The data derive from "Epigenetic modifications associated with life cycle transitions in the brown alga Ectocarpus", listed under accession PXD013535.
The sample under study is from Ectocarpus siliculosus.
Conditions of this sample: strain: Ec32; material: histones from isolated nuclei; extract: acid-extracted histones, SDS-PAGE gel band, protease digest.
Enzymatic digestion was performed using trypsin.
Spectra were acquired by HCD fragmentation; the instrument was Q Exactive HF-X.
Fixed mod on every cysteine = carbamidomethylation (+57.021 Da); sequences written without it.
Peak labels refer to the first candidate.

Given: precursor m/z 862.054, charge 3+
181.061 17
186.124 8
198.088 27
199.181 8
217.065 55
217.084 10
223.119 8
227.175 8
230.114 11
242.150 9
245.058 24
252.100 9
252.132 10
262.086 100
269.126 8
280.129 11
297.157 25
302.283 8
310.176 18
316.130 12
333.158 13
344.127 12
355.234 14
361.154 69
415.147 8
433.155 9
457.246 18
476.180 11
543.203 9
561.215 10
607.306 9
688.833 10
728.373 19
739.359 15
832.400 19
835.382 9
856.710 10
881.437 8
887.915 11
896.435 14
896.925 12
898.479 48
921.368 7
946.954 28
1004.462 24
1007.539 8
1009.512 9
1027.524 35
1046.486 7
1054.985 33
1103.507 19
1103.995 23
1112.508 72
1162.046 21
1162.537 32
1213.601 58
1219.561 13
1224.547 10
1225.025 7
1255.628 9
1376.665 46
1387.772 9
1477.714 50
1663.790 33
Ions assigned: y2 (310.176), y3 (457.246), y5 (728.373), y7 (898.479), y8 (1027.524), y9 (1213.601), y9++ (607.306), y10 (1376.665), y10++ (688.833), y11 (1477.714), y11++ (739.359), y12 (1663.790), y12++ (832.400), y13++ (896.435), y14++ (946.954), y15++ (1004.462), y16++ (1054.985), y17++ (1112.508), y18++ (1162.046), b2 (262.086), b3 (361.154), b4 (476.180), b8 (921.368), y8-H2O (1009.512), y13-NH3++ (887.915), y16-NH3++ (1046.486), y17-H2O++ (1103.507), y17-NH3++ (1103.995), b2-CH4SO (198.088), b2-NH3 (245.058), b3-CH4SO (297.157), b3-NH3 (344.127), a3 (333.158), int. DT (217.084), int. TQ (230.114), int. WE (316.130), int. DTDT (433.155)
Sequences that fit:
#1 M[Oxidation]NVDTDTQWTYWEGIRDFYK 0.99
Mods: oxidation on M1; Elemental formula: C117H162N28O37S; Backbone bonds with an ion: 15 of 19; Neutral mass: 2583.140 Da; Stretches of unproven order: M1-N2, G14-I15, R16-D17, Y19-K20